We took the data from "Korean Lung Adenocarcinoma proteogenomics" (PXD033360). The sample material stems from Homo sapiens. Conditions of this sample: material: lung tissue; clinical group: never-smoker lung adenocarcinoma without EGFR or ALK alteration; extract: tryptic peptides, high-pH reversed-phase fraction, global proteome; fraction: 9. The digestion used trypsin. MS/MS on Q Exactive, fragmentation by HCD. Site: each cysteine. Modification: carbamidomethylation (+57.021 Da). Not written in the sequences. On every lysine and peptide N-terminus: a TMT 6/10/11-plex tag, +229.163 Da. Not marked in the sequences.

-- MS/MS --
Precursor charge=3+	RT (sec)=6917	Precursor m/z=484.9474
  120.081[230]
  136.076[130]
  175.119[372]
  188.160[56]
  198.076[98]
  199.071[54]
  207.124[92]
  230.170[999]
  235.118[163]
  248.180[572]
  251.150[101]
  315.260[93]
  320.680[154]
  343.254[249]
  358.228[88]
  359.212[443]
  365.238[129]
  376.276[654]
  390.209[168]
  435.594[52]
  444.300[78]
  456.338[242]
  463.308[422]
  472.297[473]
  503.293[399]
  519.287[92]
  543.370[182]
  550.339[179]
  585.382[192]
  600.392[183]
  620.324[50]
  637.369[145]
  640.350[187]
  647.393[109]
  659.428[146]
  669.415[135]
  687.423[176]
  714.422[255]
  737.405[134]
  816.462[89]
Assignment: LLSGSESSSK
Confidence in the match: 99%
Also possible: -
Elemental formula: C56[13C]8H111N13[15N]2O22
Precursor mass error: -2.3 ppm
Intensity explained: 44%
Cleavages seen: 9 of 9
Species: Homo sapiens
Observed mass: 1451.820 Da
Residues whose order the peaks leave open: none
Annotated peaks:
m/z 376.276: y1
m/z 463.308: y2
m/z 550.339: y3
m/z 637.369: y4
m/z 343.254: b1
m/z 456.338: b2
m/z 543.370: b3
m/z 600.392: b4
m/z 687.423: b5
m/z 816.462: b6
m/z 669.415: b5-18
m/z 315.260: a1
m/z 659.428: a5
m/z 230.170: intact tag